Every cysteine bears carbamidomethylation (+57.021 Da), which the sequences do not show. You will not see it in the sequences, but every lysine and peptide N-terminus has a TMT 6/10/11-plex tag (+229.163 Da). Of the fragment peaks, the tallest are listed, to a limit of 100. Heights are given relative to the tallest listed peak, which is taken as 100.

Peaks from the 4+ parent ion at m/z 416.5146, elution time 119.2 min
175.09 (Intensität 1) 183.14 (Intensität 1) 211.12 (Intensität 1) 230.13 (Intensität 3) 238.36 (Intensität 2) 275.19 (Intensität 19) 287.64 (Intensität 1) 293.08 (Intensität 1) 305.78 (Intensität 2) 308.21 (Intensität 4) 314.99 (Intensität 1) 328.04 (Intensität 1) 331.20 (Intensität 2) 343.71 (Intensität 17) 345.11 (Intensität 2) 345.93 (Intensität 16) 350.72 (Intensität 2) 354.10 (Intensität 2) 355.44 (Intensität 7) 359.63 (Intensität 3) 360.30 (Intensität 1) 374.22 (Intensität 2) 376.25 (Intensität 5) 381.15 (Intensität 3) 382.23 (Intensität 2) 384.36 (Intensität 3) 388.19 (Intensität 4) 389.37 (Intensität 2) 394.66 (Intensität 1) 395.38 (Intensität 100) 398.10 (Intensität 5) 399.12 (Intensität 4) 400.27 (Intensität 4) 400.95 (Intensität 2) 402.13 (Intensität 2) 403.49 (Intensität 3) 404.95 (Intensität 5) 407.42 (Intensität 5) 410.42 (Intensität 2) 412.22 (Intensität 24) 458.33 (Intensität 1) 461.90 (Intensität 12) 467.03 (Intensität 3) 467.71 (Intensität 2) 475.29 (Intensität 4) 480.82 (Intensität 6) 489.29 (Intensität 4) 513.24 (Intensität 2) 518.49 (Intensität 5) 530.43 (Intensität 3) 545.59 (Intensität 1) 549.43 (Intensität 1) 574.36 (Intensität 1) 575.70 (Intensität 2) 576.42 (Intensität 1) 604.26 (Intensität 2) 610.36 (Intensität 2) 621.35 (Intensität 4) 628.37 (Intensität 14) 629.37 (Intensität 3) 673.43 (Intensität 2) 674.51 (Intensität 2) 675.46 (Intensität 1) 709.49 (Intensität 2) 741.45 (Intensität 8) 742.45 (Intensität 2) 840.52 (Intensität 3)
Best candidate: IGLDLVHGKPR
ID confidence: very strong
Modified residues: only the fixed ones; Elemental formula: C70[13C]8H133N19[15N]2O18; Calculated mass: 1662.0347 Da; Backbone bonds with an ion: 6 of 10; Neutral mass: 1662.029 Da; Specificity: one end was not made by the enzyme
Ions assigned: 275.19 = y5³⁺; 343.71 = y4²⁺; 345.93 = y7³⁺; 400.27 = b2; 461.90 = y6²⁺; 489.29 = b7²⁺; 513.24 = b3; 610.36 = b4-H2O; 628.37 = b4; 741.45 = b5; 742.45 = b5 isotope; 840.52 = b6

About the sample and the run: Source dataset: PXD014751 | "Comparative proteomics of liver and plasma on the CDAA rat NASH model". The sample is from Rattus norvegicus. Experimental condition: strain: Han Wistar (RjHan:WI); time: 12 weeks on diet; diet: CDAA and CSAA animals mixed in one TMT plex. Digestion: trypsin. Spectra from Orbitrap Fusion Lumos, fragmentation method CID. Low-resolution MS/MS; allow 0.5 m/z on fragment masses.